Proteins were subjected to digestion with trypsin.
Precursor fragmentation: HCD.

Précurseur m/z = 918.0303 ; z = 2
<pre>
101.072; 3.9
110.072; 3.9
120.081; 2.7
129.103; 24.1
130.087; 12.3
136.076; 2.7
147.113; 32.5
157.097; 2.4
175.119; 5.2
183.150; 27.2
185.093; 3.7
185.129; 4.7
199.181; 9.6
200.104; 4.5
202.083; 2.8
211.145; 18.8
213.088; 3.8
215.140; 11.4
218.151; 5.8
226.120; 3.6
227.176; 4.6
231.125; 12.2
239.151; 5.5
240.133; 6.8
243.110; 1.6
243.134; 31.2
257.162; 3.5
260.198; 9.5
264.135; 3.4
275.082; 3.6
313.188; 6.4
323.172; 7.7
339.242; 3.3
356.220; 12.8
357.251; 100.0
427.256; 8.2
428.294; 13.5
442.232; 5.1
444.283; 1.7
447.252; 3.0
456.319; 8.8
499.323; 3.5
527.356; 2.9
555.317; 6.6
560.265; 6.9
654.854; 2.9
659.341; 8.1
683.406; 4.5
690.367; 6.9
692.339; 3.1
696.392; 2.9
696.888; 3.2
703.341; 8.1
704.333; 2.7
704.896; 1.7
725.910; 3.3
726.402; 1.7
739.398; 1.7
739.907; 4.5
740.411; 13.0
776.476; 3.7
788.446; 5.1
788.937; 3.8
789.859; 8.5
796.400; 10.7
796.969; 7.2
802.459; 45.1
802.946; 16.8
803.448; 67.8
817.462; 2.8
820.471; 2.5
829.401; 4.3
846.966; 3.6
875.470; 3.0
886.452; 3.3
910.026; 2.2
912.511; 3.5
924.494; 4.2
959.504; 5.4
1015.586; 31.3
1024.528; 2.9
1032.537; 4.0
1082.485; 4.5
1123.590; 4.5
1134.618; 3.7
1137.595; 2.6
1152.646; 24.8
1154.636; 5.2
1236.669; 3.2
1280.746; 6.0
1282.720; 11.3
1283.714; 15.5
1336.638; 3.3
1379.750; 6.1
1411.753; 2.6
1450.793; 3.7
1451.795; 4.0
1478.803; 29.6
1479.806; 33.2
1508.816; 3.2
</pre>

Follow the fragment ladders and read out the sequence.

For the precursor at m/z 918.0303 in charge state 2+, the neutral mass is 1834.046 Da.

y ladder, starting at 19.018 for water plus a proton, read from the C-terminus:
y1 147.113: +128.095 = K
y2 260.198: +113.085 = L/I
y3 357.251: +97.053 = P
y4 456.319: +99.068 = V
y5 527.356: +71.037 = A
y 1015.586: +488.230 = a gap of unknown composition
y 1152.646: +137.060 = H
y 1280.746: +128.100 = K
Last y -> MH+ (whole peptide): 554.31 = a gap of unknown composition

b series, N-terminal end first, starting from the mass of a proton (1.007):
b2 243.134: +242.127 = a gap consistent with E + L/I, or K + N
b3 356.220: +113.086 = L/I
b4 427.256: +71.036 = A
b5 555.317: +128.061 = Q
b6 683.406: +128.089 = K
b7 820.471: +137.065 = H
b9 1032.537: +212.066 = a gap consistent with D + P
b 1478.803: +446.266 = a gap of unknown composition
MH+ less water exceeds the last b ion by 338.24, corresponding to a gap of unknown composition

The complement of y 527.356 lies 276.17 from b 1032.537: a gap of unknown composition

What the steps support is [242.127 Da]LAQKH[212.066 Da][276.17 Da]AVPLK; they leave the rest open. Leu and Ile weigh the same, so both are written L.

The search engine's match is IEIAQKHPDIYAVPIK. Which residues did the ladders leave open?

Gap 242.127 -> IE (242.127)
Gap 212.066 -> PD (212.080)
Gap 276.17 -> IY (276.147)
The peptide's calculated mass is 1834.035 Da.

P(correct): 99%
Interpreted peaks: 101.072 (immonium Q); 110.072 (immonium H); 129.103 (y1-H2O); 130.087 (y1-NH3); 136.076 (immonium Y); 147.113 (y1); 183.150 (int. PI-CO); 185.093 (int. PD-CO); 185.129 (int. IA); 200.104 (int. AQ); 211.145 (int. PI); 213.088 (int. PD); 215.140 (a2); 243.134 (b2); 257.162 (int. QK); 260.198 (y2); 313.188 (int. IAQ); 339.242 (y3-H2O); 356.220 (b3); 357.251 (y3); 427.256 (b4); 442.232 (int. EIAQ); 456.319 (y4); 527.356 (y5); 555.317 (b5); 654.854 (b11 2+); 659.341 (int. PDIYAV); 683.406 (b6); 690.367 (b12 2+); 696.392 (y12-NH3 2+); 696.888 (y12-NH3 2+ 13C); 704.896 (y12 2+); 739.907 (b13 2+); 740.411 (y13 2+); 796.969 (y14 2+); 802.459 (b7-H2O); 803.448 (b7-NH3); 820.471 (b7); 1015.586 (y9); 1032.537 (b9); 1134.618 (y10-H2O); 1152.646 (y10); 1280.746 (y11); 1379.750 (b12); 1478.803 (b13); 1479.806 (b13 13C)